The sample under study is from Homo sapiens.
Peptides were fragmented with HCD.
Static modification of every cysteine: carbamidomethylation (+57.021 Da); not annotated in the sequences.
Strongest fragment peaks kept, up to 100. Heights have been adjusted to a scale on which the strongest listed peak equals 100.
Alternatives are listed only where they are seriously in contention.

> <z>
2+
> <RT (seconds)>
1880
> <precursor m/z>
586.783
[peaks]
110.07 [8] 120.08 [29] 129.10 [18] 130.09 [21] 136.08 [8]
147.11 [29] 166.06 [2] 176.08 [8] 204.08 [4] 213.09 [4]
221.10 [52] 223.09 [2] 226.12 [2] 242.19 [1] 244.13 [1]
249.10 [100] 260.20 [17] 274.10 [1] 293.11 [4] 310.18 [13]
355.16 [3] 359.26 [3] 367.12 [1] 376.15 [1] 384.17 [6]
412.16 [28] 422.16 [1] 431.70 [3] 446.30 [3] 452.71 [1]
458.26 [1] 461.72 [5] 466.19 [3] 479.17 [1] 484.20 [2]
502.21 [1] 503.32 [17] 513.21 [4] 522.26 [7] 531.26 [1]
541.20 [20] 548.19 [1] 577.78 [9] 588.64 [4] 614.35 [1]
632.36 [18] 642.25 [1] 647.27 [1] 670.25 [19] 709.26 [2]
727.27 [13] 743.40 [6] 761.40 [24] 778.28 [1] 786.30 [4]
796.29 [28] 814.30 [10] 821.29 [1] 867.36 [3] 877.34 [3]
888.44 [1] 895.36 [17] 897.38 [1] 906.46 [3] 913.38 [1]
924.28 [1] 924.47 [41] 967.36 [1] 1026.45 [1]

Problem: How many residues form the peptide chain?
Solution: The peptide is 10 residues long.

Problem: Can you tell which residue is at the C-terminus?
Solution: K, that is, lysine.

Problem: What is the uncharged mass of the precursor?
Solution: With 1.00728 as the proton mass, (m/z − 1.00728) × 2 = 1171.551 Da.

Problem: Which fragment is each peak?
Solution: Imm-H at 110.07, y1-H2O at 129.10, y1-NH3 at 130.09, Imm-Y at 136.08, y1 at 147.11, a2 at 221.10, internal-GSV-H2O at 226.12, y2-H2O at 242.19, internal-GSV at 244.13, b2 at 249.10, y2 at 260.20, internal-EGS at 274.10, internal-YE at 293.11, y3 at 359.26, a3 at 384.17, b3 at 412.16, internal-YEE at 422.16, y4 at 446.30, internal-YEEG at 479.17, y5 at 503.32, a4 at 513.21, y9-H2O^2 at 522.26, y9^2 at 531.26, b4 at 541.20, prec-H2O^2 at 577.78, y6-H2O at 614.35, y6 at 632.36, a5 at 642.25, b5 at 670.25, b6-H2O at 709.26, b6 at 727.27, y7-H2O at 743.40, y7 at 761.40, a7 at 786.30, b7-H2O at 796.29, b7 at 814.30, b8-H2O at 895.36, y8-H2O at 906.46, b8 at 913.38, y8 at 924.47, b9 at 1026.45

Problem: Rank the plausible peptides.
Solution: (pyro)-QHYEEGSVIK, probability 99%

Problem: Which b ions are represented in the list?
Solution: b2, b3, b4, b5, b6, b7, b8 and b9.

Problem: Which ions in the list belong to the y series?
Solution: y1, y2, y3, y4, y5, y6, y7, y8 and y9.

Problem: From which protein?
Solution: Tubulointerstitial nephritis antigen (TINAG, Q9UJW2), residues 125 to 134.